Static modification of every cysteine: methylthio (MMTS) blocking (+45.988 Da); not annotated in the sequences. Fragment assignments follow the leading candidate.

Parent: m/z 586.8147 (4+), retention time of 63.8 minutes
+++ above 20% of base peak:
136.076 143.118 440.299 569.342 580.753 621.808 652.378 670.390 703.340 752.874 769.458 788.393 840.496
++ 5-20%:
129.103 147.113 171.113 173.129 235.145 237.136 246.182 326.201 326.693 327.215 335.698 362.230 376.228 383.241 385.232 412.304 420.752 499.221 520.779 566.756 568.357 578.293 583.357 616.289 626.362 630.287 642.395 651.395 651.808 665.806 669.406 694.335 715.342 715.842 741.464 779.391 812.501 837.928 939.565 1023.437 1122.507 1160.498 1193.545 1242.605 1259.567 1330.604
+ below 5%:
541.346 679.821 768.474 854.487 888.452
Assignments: 147.113 y1; 246.182 y2; 383.241 y3; 583.357 y5; 854.487 y7; 520.779 y9(2+); 578.293 y10(2+); 1242.605 y11; 621.808 y11(2+); 703.340 y12(2+); 752.874 y13(2+); 788.393 y14(2+); 837.928 y15(2+); 888.452 y16(2+); 327.215 b3; 440.299 b4; 569.342 b5; 670.390 b6; 335.698 b6(2+); 769.458 b7; 385.232 b7(2+); 840.496 b8; 420.752 b8(2+); 939.565 b9; 129.103 y1-H2O; 694.335 y12-H2O(2+); 779.391 y14-H2O(2+); 652.378 b6-H2O; 326.693 b6-H2O(2+); 376.228 b7-H2O(2+); 412.304 a4; 541.346 a5; 642.395 a6; 741.464 a7; 812.501 a8; 143.118 internal LG-CO; 171.113 internal LG; 237.136 internal HV; 136.076 Y immonium
Leading candidate: RLGIQ(+0.98)TVAVYSDADRDSLHVK, probability 0.99
PTMs: deamidation on Q5
Chemical formula: C101H166N30O34
Monoisotopic mass: 2343.2183 Da
Precursor error: +4.9 ppm
Cleavages seen: 15 of 20
Precursor neutral mass: 2343.230 Da
Residues the ladder does not order: R1-G3, A13-D14, R15-D16, S17-L18

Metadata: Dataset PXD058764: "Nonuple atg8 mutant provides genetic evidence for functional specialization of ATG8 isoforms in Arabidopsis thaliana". In terms of species, the sample is from Arabidopsis thaliana. The study tests whether the nine ATG8 isoforms of Arabidopsis thaliana have specialised functions, using a nonuple atg8 mutant complemented with single isoforms. Proximity labelling proteomics (TurboID fused to ATG8A or ATG8H, with TurboID alone as control) in seedlings under nitrogen starvation or control medium identifies isoform-specific interactors. Sample conditions: strain: Col-0; material: seedlings, 7-day-old; extract: streptavidin pull-down of biotinylated proteins, on-bead trypsin digest. The digestion used trypsin. Instrument: Orbitrap Exploris 480, HCD.